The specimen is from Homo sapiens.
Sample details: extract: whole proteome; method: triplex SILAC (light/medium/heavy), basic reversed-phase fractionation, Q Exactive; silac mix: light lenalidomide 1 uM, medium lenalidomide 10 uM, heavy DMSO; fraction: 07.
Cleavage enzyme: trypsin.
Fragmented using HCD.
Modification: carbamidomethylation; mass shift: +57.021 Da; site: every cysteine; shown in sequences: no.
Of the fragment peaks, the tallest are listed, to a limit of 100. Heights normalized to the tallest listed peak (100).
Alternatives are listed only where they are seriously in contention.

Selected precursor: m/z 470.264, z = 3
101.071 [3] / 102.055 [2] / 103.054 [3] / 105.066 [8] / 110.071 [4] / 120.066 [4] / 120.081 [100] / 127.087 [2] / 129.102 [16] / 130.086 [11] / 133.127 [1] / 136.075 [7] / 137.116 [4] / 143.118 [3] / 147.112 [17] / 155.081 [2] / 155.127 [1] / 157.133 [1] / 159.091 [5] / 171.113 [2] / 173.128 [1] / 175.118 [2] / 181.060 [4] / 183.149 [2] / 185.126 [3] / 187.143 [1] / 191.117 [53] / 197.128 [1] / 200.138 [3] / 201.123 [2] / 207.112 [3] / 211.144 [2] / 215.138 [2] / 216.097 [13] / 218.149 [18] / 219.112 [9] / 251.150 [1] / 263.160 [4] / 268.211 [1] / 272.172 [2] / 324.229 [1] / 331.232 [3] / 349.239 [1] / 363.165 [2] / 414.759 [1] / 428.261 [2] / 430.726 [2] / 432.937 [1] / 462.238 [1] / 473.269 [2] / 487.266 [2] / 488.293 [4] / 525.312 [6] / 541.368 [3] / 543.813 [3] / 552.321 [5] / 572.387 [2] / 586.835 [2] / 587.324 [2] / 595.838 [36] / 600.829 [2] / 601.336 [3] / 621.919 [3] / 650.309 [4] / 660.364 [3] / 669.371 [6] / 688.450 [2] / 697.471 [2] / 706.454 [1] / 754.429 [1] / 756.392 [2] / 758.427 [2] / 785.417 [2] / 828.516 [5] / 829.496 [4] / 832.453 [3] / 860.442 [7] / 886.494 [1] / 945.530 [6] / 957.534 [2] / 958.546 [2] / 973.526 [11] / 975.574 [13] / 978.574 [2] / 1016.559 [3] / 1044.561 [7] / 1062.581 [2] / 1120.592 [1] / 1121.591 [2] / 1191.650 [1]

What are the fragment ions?
147.112  y(1) +K
218.149  y(2) +A
331.232  y(3) +I
541.368  y(5) +PL
697.471  y(6) +R
349.239  y(6)^2
828.516  y(7) +M
414.759  y(7)^2
975.574  y(8) +F
488.293  y(8)^2
552.321  y(9)^2 +Q
595.838  y(10)^2 +S
669.371  y(11)^2 +F
219.112  b(2) +AF
129.102  y(1)-H2O
130.086  y(1)-NH3
200.138  y(2)-H2O
201.123  y(2)-NH3
958.546  y(8)-NH3
543.813  y(9)-NH3^2
586.835  y(10)-H2O^2
660.364  y(11)-H2O^2
191.117  a(2)
157.133  int(IA-CO)
183.149  int(PL-CO)
185.126  int(IA)
211.144  int(PL)
216.097  int(SQ)
324.229  int(PLI)
363.165  int(FSQ)
101.071  Imm-Q
120.081  Imm-F

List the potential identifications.
AFSQFMRPLIAK
How sure: secure, 99%

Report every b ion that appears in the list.
b2.

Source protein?
Chromodomain-helicase-DNA-binding protein 3 (CHD3, Q12873), residues 164 to 175.

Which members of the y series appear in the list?
y1, y2, y3, y5, y6, y7, y8, y9, y10 and y11.